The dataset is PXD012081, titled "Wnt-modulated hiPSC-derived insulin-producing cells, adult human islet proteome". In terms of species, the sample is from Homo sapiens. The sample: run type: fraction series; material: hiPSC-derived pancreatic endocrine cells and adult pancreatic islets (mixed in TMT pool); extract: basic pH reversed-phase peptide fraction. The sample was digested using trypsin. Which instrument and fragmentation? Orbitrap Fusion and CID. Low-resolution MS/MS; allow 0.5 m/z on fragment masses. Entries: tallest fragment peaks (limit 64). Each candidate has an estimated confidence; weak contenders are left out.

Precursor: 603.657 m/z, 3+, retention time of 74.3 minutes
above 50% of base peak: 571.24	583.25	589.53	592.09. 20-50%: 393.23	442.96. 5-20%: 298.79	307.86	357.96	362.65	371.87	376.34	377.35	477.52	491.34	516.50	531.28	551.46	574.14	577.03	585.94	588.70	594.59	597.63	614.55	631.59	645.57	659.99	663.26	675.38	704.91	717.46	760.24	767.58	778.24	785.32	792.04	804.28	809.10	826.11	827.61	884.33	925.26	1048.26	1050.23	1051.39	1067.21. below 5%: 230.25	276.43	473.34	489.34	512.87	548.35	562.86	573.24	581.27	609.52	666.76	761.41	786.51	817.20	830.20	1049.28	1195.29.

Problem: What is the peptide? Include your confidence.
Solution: (tmt)-EGGQIAVFDATNTTR
Reliability: 0.90
Other possibilities: none in contention

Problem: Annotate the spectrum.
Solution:
b6^2+: 393.23
b7^2+: 442.96
y9^2+: 512.87
b8^2+: 516.50
y10^2+: 548.35
b4-H2O: 583.25
y5: 592.09
b11^2+ or y12-H2O^2+: 659.99
y6: 663.26
y7-H2O: 760.24
b13^2+: 767.58
y7: 778.24
b6: 785.32
b6 13C: 786.51
b14-H2O^2+: 809.10
b7: 884.33
y8: 925.26

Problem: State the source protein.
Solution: 6-phosphofructo-2-kinase/fructose-2,6-bisphosphatase 3 (PFKFB3, Q16875), residues 117 to 131.

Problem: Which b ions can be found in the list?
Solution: b6, b7, b8 and b13.

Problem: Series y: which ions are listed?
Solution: y5, y6, y7, y8, y9 and y10.

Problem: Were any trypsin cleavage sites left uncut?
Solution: Zero missed sites.